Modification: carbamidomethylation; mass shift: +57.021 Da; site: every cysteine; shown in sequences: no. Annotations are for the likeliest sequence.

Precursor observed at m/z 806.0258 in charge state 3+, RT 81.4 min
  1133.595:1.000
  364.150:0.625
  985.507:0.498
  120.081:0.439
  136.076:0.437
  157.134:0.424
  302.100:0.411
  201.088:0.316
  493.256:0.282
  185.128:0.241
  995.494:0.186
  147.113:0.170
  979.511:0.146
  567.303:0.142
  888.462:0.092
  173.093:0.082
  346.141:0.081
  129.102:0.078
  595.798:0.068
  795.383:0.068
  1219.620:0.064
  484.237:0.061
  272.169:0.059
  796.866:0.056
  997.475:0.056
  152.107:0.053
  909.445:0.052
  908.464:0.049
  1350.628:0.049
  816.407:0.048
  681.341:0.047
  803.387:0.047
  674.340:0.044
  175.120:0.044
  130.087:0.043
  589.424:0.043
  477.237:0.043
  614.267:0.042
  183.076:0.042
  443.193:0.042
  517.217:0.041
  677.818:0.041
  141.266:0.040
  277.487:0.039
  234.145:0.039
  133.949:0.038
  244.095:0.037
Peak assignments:
- y1, 147.113
- y2, 234.145
- y4, 484.237
- y8, 888.462
- y9, 985.507
- y9++, 493.256
- y11, 1219.620
- y12, 1350.628
- b2, 185.128
- y1-H2O, 129.102
- y1-NH3, 130.087
- a2, 157.134
- F immonium, 120.081
- Y immonium, 136.076
Proposed peptide: ALSDDCEQFMSFPPGHIYSSK
Confidence in the match: fairly high
Elemental formula: C106H154N26O35S2
Intensity explained: 41%
Bonds covered: 8 of 20
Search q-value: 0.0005
Measured neutral mass: 2415.056 Da

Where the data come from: Species of origin: Arabidopsis thaliana. Experimental condition: strain: Columbia-0; genotype: wild type. Protein cleavage by trypsin. The fragmentation method was HCD, and the measurements were made on Q Exactive HF.